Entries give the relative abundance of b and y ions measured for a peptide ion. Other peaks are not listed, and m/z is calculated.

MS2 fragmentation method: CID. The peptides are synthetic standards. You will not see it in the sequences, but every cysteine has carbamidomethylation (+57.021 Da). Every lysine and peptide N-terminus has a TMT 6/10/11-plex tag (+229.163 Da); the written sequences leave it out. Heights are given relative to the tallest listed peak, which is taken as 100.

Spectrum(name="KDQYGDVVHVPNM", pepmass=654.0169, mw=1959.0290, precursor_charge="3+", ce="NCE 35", ms2={264.101: (2, "y2"), 351.731: (4, "b2 2+"), 361.154: (22, "y3"), 460.222: (3, "y4"), 583.316: (7, "b6 2+"), 587.428: (3, "b1"), 597.281: (3, "y5"), 632.851: (31, "b7 2+"), 682.385: (27, "b8 2+"), 696.350: (5, "y6"), 702.455: (2, "b2"), 750.914: (86, "b9 2+"), 800.448: (100, "b10 2+"), 1363.762: (1, "b8")})

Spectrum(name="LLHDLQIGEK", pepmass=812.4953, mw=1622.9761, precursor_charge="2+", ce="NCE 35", ms2={343.254: (24, "b1"), 376.276: (29, "y1"), 456.338: (34, "b2"), 458.787: (1, "y6 2+"), 475.287: (2, "b6 2+"), 505.318: (5, "y2"), 560.340: (3, "b8 2+"), 562.340: (45, "y3"), 584.830: (5, "y8 2+"), 593.397: (19, "b3"), 641.372: (5, "y9 2+"), 675.424: (33, "y4"), 708.424: (100, "b4"), 803.482: (28, "y5"), 821.508: (8, "b5"), 916.567: (86, "y6"), 949.567: (29, "b6"), 1031.593: (32, "y7"), 1062.651: (23, "b7"), 1119.672: (6, "b8"), 1168.652: (51, "y8"), 1248.715: (18, "b9"), 1281.736: (25, "y9")})

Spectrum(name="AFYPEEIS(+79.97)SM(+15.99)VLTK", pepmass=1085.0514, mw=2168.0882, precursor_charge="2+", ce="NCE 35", ms2={301.207: (1, "b1"), 376.276: (57, "y1"), 448.276: (37, "b2"), 477.323: (15, "y2"), 545.774: (8, "y7 2+"), 590.407: (20, "y3"), 602.317: (14, "y8 2+"), 611.339: (100, "b3"), 666.838: (11, "y9 2+"), 689.476: (18, "y4"), 708.392: (13, "b4"), 731.359: (13, "y10 2+"), 779.885: (15, "y11 2+"), 836.511: (15, "y5"), 837.434: (28, "b5"), 861.417: (14, "y12 2+"), 923.543: (49, "y6"), 934.951: (20, "y13 2+"), 966.477: (67, "b6"), 1090.542: (6, "y7"), 1203.626: (9, "y8"), 1246.559: (15, "b8"), 1332.668: (10, "y9"), 1461.711: (32, "y10"), 1480.627: (3, "b10"), 1558.764: (27, "y11"), 1579.695: (8, "b11"), 1692.779: (6, "b12"), 1721.827: (9, "y12"), 1793.827: (8, "b13"), 1868.895: (4, "y13")})

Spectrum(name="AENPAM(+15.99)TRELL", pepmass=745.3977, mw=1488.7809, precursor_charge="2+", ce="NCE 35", ms2={430.250: (100, "b2"), 544.293: (100, "b3"), 623.308: (50, "b9 2+"), 679.850: (100, "b10 2+"), 712.383: (100, "b5"), 1060.546: (50, "y9")})

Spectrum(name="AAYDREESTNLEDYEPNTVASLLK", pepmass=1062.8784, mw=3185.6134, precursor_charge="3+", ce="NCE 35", ms2={372.244: (2, "b2"), 376.276: (12, "y1"), 403.722: (1, "b5 2+"), 468.243: (1, "b6 2+"), 489.360: (15, "y2"), 532.764: (4, "b7 2+"), 535.308: (2, "b3"), 576.280: (1, "b8 2+"), 586.366: (4, "y9 2+"), 602.444: (7, "y3"), 626.804: (3, "b9 2+"), 650.335: (14, "b4"), 650.887: (6, "y10 2+"), 683.825: (8, "b10 2+"), 689.476: (16, "y4"), 732.419: (3, "y11 2+"), 740.367: (4, "b11 2+"), 760.513: (33, "y5"), 789.932: (1, "y12 2+"), 804.889: (8, "b12 2+"), 806.436: (3, "b5"), 854.454: (9, "y13 2+"), 859.581: (9, "y6"), 862.402: (77, "b13 2+"), 910.996: (2, "y14 2+"), 935.478: (5, "b6"), 943.934: (26, "b14 2+"), 960.629: (8, "y7"), 1008.455: (100, "b15 2+"), 1018.541: (2, "y16 2+"), 1074.672: (6, "y8"), 1114.003: (7, "b17 2+"), 1151.553: (2, "b8"), 1164.527: (7, "b18 2+"), 1171.725: (45, "y9"), 1191.100: (5, "y19 2+"), 1214.061: (20, "b19 2+"), 1249.580: (10, "b20 2+"), 1252.601: (3, "b9"), 1269.150: (15, "y20 2+"), 1293.096: (9, "b21 2+"), 1300.767: (5, "y10"), 1349.638: (5, "b22 2+"), 1366.644: (6, "b10"), 1408.195: (2, "y22 2+"), 1443.714: (3, "y23 2+"), 1463.831: (21, "y11"), 1479.728: (3, "b11"), 1578.858: (4, "y12"), 1608.770: (2, "b12"), 1707.900: (1, "y13"), 1723.797: (2, "b13"), 1886.861: (2, "b14")})

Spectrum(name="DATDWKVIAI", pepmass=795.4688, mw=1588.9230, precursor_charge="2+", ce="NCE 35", ms2={345.197: (6, "b1"), 416.234: (3, "b2"), 517.282: (3, "b3"), 587.855: (3, "y8 2+"), 588.327: (35, "b6 2+"), 632.309: (57, "b4"), 637.861: (86, "b7 2+"), 694.403: (95, "b8 2+"), 729.922: (100, "b9 2+"), 772.549: (12, "y5"), 818.388: (3, "b5"), 958.629: (46, "y6"), 1073.656: (3, "y7"), 1174.703: (4, "y8"), 1175.646: (3, "b6"), 1245.740: (7, "y9"), 1274.714: (1, "b7")})

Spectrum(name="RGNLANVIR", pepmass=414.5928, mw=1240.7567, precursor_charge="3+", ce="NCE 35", ms2={175.119: (28, "y1"), 193.639: (2, "b1 2+"), 251.161: (1, "y4 2+"), 279.172: (5, "b3 2+"), 286.679: (1, "y5 2+"), 288.203: (6, "y2"), 335.714: (10, "b4 2+"), 343.221: (2, "y6 2+"), 371.232: (13, "b5 2+"), 386.271: (7, "b1"), 387.271: (30, "y3"), 400.243: (12, "y7 2+"), 428.254: (27, "b6 2+"), 428.754: (43, "y8 2+"), 477.788: (100, "b7 2+"), 501.314: (33, "y4"), 534.330: (45, "b8 2+"), 557.336: (2, "b3"), 572.352: (15, "y5"), 670.420: (1, "b4"), 855.500: (2, "b6"), 856.500: (3, "y8"), 954.568: (4, "b7")})

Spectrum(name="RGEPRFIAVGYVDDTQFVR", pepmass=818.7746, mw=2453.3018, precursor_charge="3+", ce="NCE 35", ms2={386.271: (4, "b1"), 413.248: (1, "b5 2+"), 443.293: (4, "b2"), 543.325: (2, "b7 2+"), 549.314: (2, "y4"), 571.777: (2, "y9 2+"), 572.335: (28, "b3"), 578.843: (1, "b8 2+"), 628.377: (2, "b9 2+"), 650.362: (38, "y5"), 656.888: (4, "b10 2+"), 669.388: (1, "b4"), 685.341: (1, "y12 2+"), 738.420: (2, "b11 2+"), 765.389: (20, "y6"), 787.954: (6, "b12 2+"), 825.489: (1, "b5"), 845.467: (36, "b13 2+"), 880.416: (5, "y7"), 902.981: (50, "b14 2+"), 941.994: (100, "y16 2+"), 953.505: (2, "b15 2+"), 979.484: (4, "y8"), 1017.534: (8, "b16 2+"), 1035.026: (8, "y18 2+"), 1085.642: (8, "b7"), 1091.068: (4, "b17 2+"), 1140.602: (12, "b18 2+"), 1142.548: (3, "y9"), 1199.569: (8, "y10"), 1298.638: (2, "y11"), 1369.675: (2, "y12"), 1482.759: (1, "y13"), 1629.827: (2, "y14")})

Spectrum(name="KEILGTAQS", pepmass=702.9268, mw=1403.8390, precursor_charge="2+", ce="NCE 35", ms2={471.823: (16, "b4 2+"), 500.334: (7, "b5 2+"), 550.858: (21, "b6 2+"), 576.299: (2, "y6"), 586.376: (42, "b7 2+"), 587.428: (5, "b1"), 650.405: (100, "b8 2+"), 716.471: (5, "b2"), 829.555: (7, "b3"), 942.639: (9, "b4"), 999.660: (3, "b5"), 1100.708: (4, "b6"), 1171.745: (7, "b7")})